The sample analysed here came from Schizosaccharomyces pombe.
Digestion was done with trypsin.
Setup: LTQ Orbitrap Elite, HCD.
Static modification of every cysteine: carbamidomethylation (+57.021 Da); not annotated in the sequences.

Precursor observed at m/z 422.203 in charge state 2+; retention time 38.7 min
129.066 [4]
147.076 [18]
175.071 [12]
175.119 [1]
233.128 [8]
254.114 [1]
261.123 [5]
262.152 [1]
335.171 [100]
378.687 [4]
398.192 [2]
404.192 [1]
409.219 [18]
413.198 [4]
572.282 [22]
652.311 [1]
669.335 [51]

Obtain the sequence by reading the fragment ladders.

The precursor at m/z 422.203 with charge 2+ has a neutral mass of 842.391 Da.

y-ion ladder, read starting at the C-terminus, from H2O plus a proton (19.018):
y1 175.119: +156.101 = R
y2 262.152: +87.033 = S
y3 409.219: +147.067 = F
y4 572.282: +163.063 = Y
y5 669.335: +97.053 = P
From the last y ion to the intact peptide (MH+): 174.06 = perhaps S + S

These singly charged ions give only part of the sequence: (174.06 Da)PYFSR.

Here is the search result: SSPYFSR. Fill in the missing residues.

SS weighs 174.064, for the gap of 174.06.
Its calculated mass is 842.392 Da, and the precursor gives 842.391.

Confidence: 99%
What each peak is: {"y1": 175.119, "y2": 262.152, "y3": 409.219, "y4": 572.282, "y5": 669.335, "y5++": 335.171, "y6++": 378.687, "b2": 175.071, "y5-NH3": 652.311, "b3-H2O": 254.114, "a2": 147.076, "p-H2O++": 413.198, "PY-CO internal": 233.128, "PY internal": 261.123}